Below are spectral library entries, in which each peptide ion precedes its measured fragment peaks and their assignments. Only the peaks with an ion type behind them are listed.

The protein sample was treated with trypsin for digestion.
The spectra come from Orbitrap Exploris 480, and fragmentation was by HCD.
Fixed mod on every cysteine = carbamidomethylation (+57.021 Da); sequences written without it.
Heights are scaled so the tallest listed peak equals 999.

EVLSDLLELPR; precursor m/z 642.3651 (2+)
175.119 175 y1
199.181 93 LL-CO internal
201.123 999 a2
211.108 120 b2-H2O
227.176 96 LL internal
229.118 548 b2
255.146 103 y2-NH3
272.173 219 y2
298.140 88 LSD-H2O internal
316.150 139 LSD internal
324.192 149 b3-H2O
385.255 238 y3
514.298 351 y4
627.382 452 y5
740.467 399 y6
855.491 374 y7
942.525 845 y8
1055.609 596 y9
How sure: 99%

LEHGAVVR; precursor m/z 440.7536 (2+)
110.071 744 immonium H
175.119 182 y1
195.087 56 HG internal
215.139 179 a2
249.099 70 EH-H2O internal
267.109 75 EH internal
319.690 999 y6^2
365.193 64 HGAV internal
375.206 163 y7-H2O^2
380.194 66 b3
384.212 55 y7^2
444.293 109 y4
501.314 899 y5
638.372 399 y6
767.416 74 y7
How sure: 99%

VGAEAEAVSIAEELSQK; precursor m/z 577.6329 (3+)
129.102 330 a2
130.086 113 y1-NH3
143.118 403 AV-CO internal
147.113 332 y1
171.113 297 AV internal
173.092 122 y3-NH3^2
173.128 434 SI-CO internal
200.139 145 a3
201.087 295 AE internal
201.123 332 SI internal
228.135 227 b3
258.145 145 y2-NH3
272.124 118 AEA internal
275.172 125 y2
300.156 330 EAV internal
329.145 123 GAEA internal
330.129 162 EAE internal
362.204 453 y3
428.215 130 b5
475.287 270 y4
557.257 207 b6
604.330 340 y5
628.292 447 b7
733.372 499 y6
796.383 212 b9-H2O
804.409 999 y7
917.492 156 y8
1004.524 299 y9
How sure: 99%

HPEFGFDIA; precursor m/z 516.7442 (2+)
110.071 191 immonium H
120.081 884 immonium F
201.123 141 DI-CO internal
203.139 126 y2
227.103 95 PE internal
229.118 52 DI internal
235.119 589 b2
263.103 79 FD internal
320.124 51 GFD internal
346.151 422 b3-H2O
364.161 74 b3
374.170 63 PEF internal
467.192 130 FGFD internal
511.229 79 b4
550.241 67 b5-H2O
568.251 342 b5
687.325 57 a6
693.287 306 PEFGFD internal
697.309 83 b6-H2O
715.320 176 b6
812.335 999 b7-H2O
830.346 579 b7
How sure: 99%